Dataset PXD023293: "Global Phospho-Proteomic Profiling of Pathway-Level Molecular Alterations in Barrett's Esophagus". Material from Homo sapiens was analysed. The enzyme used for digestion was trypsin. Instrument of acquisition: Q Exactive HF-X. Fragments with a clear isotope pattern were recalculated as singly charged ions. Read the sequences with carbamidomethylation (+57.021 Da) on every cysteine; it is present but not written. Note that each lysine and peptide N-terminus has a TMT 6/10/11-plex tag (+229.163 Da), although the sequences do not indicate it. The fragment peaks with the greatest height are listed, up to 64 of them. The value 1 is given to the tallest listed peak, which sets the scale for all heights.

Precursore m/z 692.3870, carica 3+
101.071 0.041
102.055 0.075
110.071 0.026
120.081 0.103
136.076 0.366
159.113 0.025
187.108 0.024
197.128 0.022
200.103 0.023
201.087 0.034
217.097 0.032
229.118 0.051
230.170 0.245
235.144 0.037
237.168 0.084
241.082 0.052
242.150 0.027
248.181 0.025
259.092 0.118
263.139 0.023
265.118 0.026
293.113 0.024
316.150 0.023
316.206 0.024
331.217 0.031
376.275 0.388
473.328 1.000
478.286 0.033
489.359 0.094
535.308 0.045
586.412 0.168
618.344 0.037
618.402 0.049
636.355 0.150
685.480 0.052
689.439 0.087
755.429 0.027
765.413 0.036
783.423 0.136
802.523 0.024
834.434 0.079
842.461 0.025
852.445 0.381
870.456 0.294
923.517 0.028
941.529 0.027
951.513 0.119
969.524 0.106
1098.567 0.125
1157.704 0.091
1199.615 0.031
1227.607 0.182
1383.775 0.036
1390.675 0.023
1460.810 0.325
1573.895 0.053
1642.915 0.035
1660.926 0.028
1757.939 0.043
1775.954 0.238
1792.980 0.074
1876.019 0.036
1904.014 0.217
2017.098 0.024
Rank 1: TFGTFSVEEYVLPK (confidence 99%)
Chemical formula: C93[13C]8H153N17[15N]2O27
Cleavages seen: 13 of 13
Protein: Alpha-2-macroglobulin-like protein 1 (A2ML1, A8K2U0)
Taxon: Homo sapiens
Measured neutral mass: 2074.139 Da
Order taken from the database: none
Annotated peaks:
- immonium E, 102.06
- immonium F, 120.08
- immonium Y, 136.08
- internal SV-CO, 159.11
- internal SV, 187.11
- internal VE, 229.12
- whole tag, 230.17
- internal YV-CO, 235.14
- y2(2+), 237.17
- internal EE-H2O, 241.08
- internal EE, 259.09
- internal YV, 263.14
- internal EY-CO, 265.12
- internal EY, 293.11
- internal SVE, 316.15
- b1, 331.22
- y1, 376.28
- y2, 473.33
- b2, 478.29
- b3, 535.31
- y3, 586.41
- b4-H2O, 618.34
- b4, 636.36
- y4, 685.48
- a5, 755.43
- b5-H2O, 765.41
- b5, 783.42
- a6, 842.46
- b6-H2O, 852.45
- b6, 870.46
- a7, 941.53
- b7-H2O, 951.51
- b7, 969.52
- b8, 1098.57
- a9, 1199.62
- b9, 1227.61
- b10, 1390.68